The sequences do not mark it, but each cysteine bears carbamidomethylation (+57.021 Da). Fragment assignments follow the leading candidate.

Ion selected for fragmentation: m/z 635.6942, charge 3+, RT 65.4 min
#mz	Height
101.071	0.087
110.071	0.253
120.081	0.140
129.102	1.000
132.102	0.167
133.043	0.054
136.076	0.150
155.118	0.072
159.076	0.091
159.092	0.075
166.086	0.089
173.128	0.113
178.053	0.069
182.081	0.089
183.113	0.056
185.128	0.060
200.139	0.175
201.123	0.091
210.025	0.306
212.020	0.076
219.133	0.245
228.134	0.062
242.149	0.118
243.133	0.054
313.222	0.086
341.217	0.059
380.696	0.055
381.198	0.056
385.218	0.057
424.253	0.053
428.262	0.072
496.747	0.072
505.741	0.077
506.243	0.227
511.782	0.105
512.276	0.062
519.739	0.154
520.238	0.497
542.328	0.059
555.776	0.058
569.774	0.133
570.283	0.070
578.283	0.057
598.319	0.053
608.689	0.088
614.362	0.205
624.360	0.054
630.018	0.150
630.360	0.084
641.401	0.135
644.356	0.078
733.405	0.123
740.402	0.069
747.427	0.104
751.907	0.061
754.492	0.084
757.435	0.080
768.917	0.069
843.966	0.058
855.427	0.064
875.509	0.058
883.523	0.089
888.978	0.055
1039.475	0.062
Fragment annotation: {"imm(Q)": 101.071, "y(1)": 132.102, "b(2)-NH3": 183.113, "b(2)": 200.139, "y(2)-H2O": 201.123, "y(2)": 219.133, "b(3)": 313.222, "b(4)-NH3": 424.253, "y(9) 2+": 511.782, "b(5)": 542.328, "precursor-CH4SO 3+": 614.362, "b(6)-NH3": 624.360, "precursor-NH3 3+": 630.018, "b(6)": 641.401, "y(7)": 747.427, "b(13) 2+": 751.907, "b(7)": 754.492, "b(15) 2+": 843.966, "y(8)": 875.509, "b(8)": 883.523, "y(16) 2+": 888.978}
Sequence: KALQTVIEM(ox)KDTKIASL
Probability correct: 99%
Molecular formula: C83H149N21O27S
Calculated monoisotopic mass: 1904.0652 Da
Precursor mass error: -2.3 ppm
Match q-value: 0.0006
Protein match: ERC protein 2 (ERC2, O15083)
Observed mass: 1904.061 Da
Specificity: one end was not made by the enzyme
Residues the ladder does not order: Q4-T5, D11-K13, I14-A15

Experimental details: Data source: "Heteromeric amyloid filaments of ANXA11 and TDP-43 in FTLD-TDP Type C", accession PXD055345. Sample source (organism): Homo sapiens. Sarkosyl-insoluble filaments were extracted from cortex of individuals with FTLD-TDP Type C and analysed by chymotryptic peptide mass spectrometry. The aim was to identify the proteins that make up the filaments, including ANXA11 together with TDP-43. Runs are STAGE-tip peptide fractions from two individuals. Recorded for this sample: material: prefrontal cortex, sarkosyl-insoluble filament extract; clinical group: FTLD-TDP type C; extract: sarkosyl-insoluble, chymotrypsin digest; fraction: 4. The peptides result from digestion with chymotrypsin. These are HCD spectra acquired on Q Exactive Plus.